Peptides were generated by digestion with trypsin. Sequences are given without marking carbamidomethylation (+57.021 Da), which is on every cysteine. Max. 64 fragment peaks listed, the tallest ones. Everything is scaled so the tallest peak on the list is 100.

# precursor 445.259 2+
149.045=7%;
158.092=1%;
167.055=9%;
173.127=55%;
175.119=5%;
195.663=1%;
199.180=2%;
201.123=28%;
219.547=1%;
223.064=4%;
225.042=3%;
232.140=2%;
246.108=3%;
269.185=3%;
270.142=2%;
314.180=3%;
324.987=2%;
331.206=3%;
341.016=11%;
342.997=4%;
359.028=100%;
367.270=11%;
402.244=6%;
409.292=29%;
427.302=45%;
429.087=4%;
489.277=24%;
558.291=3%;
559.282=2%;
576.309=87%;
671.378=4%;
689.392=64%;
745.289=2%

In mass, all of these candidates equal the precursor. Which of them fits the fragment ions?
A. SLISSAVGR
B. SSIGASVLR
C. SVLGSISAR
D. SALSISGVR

Final answer: A, SLISSAVGR. Matched b and y ions: 8 for A, 1 for B, 1 for C and 2 for D.

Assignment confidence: 0.99
Identified fragments: [(158.092, "y1-NH3"), (173.127, "a2"), (175.119, "y1"), (201.123, "b2"), (232.140, "y2"), (246.108, "internal SSA"), (314.180, "y3-NH3"), (331.206, "y3"), (402.244, "y4"), (489.277, "y5"), (559.282, "y6-NH3"), (576.309, "y6"), (671.378, "y7-H2O"), (689.392, "y7")]